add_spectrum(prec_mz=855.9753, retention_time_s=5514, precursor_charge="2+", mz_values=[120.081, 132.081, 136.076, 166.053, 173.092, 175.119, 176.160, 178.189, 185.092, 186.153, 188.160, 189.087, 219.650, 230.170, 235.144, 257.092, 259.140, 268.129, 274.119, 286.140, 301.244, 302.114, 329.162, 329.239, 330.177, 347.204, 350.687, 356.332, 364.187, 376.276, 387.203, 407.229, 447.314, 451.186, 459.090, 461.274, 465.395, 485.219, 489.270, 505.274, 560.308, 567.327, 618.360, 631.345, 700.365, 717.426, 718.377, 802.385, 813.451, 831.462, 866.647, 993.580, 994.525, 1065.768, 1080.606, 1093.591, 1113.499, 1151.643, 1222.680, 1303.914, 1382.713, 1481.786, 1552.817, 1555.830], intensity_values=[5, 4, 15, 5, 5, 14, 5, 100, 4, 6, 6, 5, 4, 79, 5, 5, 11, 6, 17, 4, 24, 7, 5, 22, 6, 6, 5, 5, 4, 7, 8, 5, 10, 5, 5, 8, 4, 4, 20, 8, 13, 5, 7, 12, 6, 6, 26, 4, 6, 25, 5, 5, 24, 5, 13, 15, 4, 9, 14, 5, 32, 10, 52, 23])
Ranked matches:
1) (tmt)-VC(cam)AASLYVLGTATR, probability 99%
Modifications: a TMT 6/10/11-plex tag on the N-terminus and carbamidomethylation on C2 | Formula: C72[13C]4H128N19[15N]O22S | Share of listed intensity explained: 55% | Bond coverage: 11 of 13 | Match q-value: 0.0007 | Protein match: Mitochondrial fission process protein 1 (MTFP1, Q9UDX5) | Residues: 103-116 | Taxon: Homo sapiens | Measured neutral mass: 1709.936 Da
Ion assignments: tag ion = 230.17, y13 = 1382.71, b5 = 718.38, b6 = 831.46, a1 = 301.24, b7 = 994.53, b1 = 329.24, b2 = 489.27, b8 = 1093.59, imm. Y = 136.08, y12 = 1222.68, y1 = 175.12, y10 = 1080.61, b3 = 560.31, b4 = 631.35, y2-NH3 = 259.14, y11 = 1151.64, y5 = 505.27, a2 = 461.27, y6 = 618.36, b6-H2O = 813.45, b5-H2O = 700.37, y3-NH3 = 330.18, y7 = 717.43, y3 = 347.20, y9 = 993.58, int TA = 173.09, int SLY = 364.19

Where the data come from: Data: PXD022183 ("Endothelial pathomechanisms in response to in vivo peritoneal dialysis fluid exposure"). This one is from Homo sapiens. Digest: trypsin. The fragmentation method was HCD, and the measurements were made on Q Exactive.